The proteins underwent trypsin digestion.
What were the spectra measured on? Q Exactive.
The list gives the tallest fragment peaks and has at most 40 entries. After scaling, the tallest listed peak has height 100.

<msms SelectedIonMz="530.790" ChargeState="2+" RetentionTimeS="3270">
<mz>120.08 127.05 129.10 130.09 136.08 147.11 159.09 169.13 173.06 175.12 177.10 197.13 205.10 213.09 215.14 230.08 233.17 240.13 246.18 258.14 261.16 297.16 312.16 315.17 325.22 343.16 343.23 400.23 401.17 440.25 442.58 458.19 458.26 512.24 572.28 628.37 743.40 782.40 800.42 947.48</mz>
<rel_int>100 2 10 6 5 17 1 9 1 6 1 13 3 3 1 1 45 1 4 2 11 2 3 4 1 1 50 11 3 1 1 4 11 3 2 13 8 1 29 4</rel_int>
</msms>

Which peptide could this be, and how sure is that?
LFGN[+0.9840]GIDPVK
Match probability: 99%
Also possible: none close

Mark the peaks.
[(120.08, "immonium F"), (129.10, "y1-18"), (130.09, "y1-17"), (147.11, "y1"), (169.13, "PV-28 internal"), (173.06, "GN[+0.9840] internal"), (177.10, "FG-28 internal"), (197.13, "PV internal"), (205.10, "FG internal"), (213.09, "DP internal"), (230.08, "GN[+0.9840]G internal"), (233.17, "a2"), (246.18, "y2"), (261.16, "b2"), (312.16, "DPV internal"), (325.22, "y3-18"), (343.16, "GN[+0.9840]GI internal"), (343.23, "y3"), (401.17, "N[+0.9840]GID internal"), (440.25, "y4-18"), (458.26, "y4"), (628.37, "y6"), (743.40, "y7"), (782.40, "y8-18"), (800.42, "y8"), (947.48, "y9")]

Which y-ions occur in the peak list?
y1, y2, y3, y4, y6, y7, y8 and y9.

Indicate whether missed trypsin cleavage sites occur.
The peptide contains none.

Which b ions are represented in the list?
b2.

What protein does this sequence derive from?
Arginine--tRNA ligase (argS, A0AA87TEW0, Treponema medium), residues 185 to 194.